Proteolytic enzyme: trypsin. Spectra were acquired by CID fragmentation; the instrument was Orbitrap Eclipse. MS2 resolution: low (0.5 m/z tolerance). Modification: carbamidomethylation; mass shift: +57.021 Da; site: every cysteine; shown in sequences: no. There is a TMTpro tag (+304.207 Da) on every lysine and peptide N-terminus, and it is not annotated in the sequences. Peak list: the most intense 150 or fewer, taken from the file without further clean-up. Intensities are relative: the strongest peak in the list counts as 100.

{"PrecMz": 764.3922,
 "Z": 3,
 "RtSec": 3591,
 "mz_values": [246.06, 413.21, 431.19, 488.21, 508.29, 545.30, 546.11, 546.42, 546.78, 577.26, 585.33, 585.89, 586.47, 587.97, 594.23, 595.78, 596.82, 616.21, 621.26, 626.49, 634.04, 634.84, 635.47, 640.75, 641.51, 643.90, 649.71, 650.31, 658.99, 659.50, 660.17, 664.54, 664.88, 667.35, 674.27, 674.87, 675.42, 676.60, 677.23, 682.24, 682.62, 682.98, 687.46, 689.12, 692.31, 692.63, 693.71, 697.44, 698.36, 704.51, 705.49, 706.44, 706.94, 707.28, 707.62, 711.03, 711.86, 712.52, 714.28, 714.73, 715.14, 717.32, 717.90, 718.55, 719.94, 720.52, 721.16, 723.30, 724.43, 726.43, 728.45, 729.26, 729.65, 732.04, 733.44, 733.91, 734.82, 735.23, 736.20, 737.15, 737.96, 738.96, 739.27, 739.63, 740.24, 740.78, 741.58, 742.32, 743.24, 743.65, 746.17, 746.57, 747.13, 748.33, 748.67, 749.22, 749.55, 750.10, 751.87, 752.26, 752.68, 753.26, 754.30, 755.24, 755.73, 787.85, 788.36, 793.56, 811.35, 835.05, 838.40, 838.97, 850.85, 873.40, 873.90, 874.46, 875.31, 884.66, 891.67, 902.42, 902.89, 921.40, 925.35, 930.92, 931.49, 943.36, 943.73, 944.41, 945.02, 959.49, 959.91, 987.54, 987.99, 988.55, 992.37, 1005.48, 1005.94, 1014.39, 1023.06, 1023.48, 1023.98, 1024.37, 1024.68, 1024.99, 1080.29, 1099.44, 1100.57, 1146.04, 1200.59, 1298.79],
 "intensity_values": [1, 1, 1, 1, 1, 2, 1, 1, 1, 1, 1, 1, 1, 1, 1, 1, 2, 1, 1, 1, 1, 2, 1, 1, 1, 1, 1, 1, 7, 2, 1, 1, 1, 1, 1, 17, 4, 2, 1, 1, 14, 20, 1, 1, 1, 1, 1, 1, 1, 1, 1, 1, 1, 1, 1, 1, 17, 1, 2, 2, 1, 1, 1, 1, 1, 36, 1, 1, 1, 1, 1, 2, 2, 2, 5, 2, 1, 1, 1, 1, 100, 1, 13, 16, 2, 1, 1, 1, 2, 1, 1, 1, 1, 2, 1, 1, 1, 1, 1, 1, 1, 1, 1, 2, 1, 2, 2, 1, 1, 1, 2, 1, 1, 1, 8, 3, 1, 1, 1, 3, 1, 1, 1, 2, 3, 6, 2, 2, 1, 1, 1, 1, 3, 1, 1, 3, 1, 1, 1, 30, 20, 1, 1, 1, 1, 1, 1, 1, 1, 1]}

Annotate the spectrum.
545.30	y8
943.36	y12
748.33	b4
596.82	b8^2+
674.87	b9^2+
838.40	b12^2+
873.90	b13^2+
902.42	b14^2+
987.99	b17^2+
1023.48	b18^2+
720.52	a4 or b19^3+
546.11	y8 isotope

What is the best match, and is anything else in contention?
{"LNTDPM(+15.99)VTRPETAGGGGALGG": 0.99}

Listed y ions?
y8 and y12.

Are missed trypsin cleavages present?
Count: 0.